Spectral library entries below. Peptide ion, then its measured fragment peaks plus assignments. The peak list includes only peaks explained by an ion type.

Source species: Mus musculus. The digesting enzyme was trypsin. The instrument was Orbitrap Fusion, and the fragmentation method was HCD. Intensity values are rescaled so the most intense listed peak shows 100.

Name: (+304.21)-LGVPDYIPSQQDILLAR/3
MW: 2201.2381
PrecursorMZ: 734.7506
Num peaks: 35
101.071 4 immonium Q
136.076 48 immonium Y
157.097 3 internal GV
175.119 9 y1
185.092 5 internal PS
213.087 21 internal PD
216.098 4 internal SQ
246.157 6 y2
305.214 5 cleaved tag
313.151 4 internal PSQ
359.241 7 y3
376.151 8 internal PDY
390.306 4 a1
418.300 16 b1
469.776 5 y8-H2O 2+
472.326 8 y4
475.321 27 b2
546.395 16 a3
556.237 8 internal PSQQD
570.824 10 y10 2+
574.390 80 b3
585.409 20 y5
669.322 4 internal PSQQDI
700.437 10 y6
786.470 70 b5
828.496 14 y7
921.540 5 a6
939.531 4 y8-NH3
949.533 30 b6
956.552 6 y8
1026.566 3 y9-NH3
1043.586 23 y9
1062.617 9 b7
1122.630 6 y10-H2O
1140.639 100 y10
Assignment confidence: 99%

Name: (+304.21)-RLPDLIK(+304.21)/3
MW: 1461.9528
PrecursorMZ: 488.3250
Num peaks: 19
231.162 21 b1 2+
305.215 10 cleaved tag
326.172 12 internal LPD
393.745 100 b4 2+
450.286 12 b5 2+
451.321 71 y1
492.831 8 y6-H2O 2+
506.828 9 b6 2+
557.375 30 b2-NH3
564.405 25 y2
654.426 31 b3-NH3
677.489 29 y3
769.454 42 b4-NH3
786.481 27 b4
882.535 12 b5-NH3
889.569 8 y5
899.562 11 b5
984.650 9 y6-H2O
1012.649 7 b6
Assignment confidence: 99%

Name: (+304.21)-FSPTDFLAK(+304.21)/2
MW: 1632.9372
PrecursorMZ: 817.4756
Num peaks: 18
120.081 15 immonium F
305.216 37 cleaved tag
314.135 8 internal PTD
424.290 20 a1
451.322 100 y1
452.285 56 b1
511.322 7 a2
522.360 57 y2
539.317 38 b2
635.443 23 y3
782.512 29 y4
852.445 47 b5
897.539 6 y5
999.512 23 b6
1095.637 22 y7
1112.594 15 b7
1113.605 16 b7 13C
1182.675 17 y8
Assignment confidence: 99%

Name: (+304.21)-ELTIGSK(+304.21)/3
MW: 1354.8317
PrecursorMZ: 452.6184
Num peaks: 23
117.066 4 internal GS-CO
143.118 2 internal IG-CO
145.061 4 internal GS
171.113 2 internal IG
260.675 4 y2-H2O 2+
269.680 5 y2 2+
289.186 14 y3-H2O 2+
305.215 15 cleaved tag
406.263 14 a1
433.308 3 y1-H2O
434.258 100 b1
519.348 12 a2
538.354 30 y2
547.343 76 b2
577.365 21 y3-H2O
595.375 81 y3
620.396 12 a3
630.380 71 b3-H2O
648.391 78 b3
708.461 6 y4
743.472 2 b4-H2O
761.473 2 b4
818.495 2 b5
Assignment confidence: 98%